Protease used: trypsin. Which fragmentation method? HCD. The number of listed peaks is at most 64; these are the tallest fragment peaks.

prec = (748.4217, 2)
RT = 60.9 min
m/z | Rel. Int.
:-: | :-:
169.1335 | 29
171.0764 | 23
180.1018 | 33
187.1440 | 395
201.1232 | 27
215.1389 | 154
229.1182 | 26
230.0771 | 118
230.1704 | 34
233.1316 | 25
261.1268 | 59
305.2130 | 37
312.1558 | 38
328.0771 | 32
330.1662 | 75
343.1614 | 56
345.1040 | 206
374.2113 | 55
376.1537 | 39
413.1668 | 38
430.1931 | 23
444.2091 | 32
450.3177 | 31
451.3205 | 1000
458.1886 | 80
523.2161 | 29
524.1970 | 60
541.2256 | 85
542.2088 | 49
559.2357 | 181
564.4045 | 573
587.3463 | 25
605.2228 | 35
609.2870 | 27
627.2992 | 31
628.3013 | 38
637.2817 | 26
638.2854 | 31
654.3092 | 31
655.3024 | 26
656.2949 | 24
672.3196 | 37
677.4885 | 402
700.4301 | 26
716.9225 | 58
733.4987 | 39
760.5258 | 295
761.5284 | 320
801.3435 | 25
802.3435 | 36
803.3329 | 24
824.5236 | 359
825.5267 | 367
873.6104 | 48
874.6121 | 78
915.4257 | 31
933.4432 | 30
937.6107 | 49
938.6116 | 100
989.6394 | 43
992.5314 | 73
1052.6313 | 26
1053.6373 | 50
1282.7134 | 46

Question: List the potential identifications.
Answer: TLDNDIM(ox)LIK(tmtpro)
Probability correct: 99%

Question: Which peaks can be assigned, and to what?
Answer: [(451.3205, "y1"), (564.4045, "y2"), (677.4885, "y3"), (824.5236, "y4"), (937.6107, "y5"), (1052.6313, "y6"), (215.1389, "b2"), (330.1662, "b3"), (444.2091, "b4"), (559.2357, "b5"), (672.3196, "b6"), (760.5258, "y4-CH4SO"), (873.6104, "y5-CH4SO"), (312.1558, "b3-H2O"), (541.2256, "b5-H2O"), (542.2088, "b5-NH3"), (654.3092, "b6-H2O"), (801.3435, "b7-H2O"), (187.1440, "a2"), (201.1232, "internal LD-CO"), (229.1182, "internal LD"), (230.0771, "internal DN"), (233.1316, "internal IM(ox)-CO"), (261.1268, "internal IM(ox)"), (343.1614, "internal LDN"), (345.1040, "internal DND"), (374.2113, "internal IM(ox)L"), (376.1537, "internal DIM(ox)"), (458.1886, "internal LDND"), (305.2130, "intact tag"), (825.5267, "y4 13C")]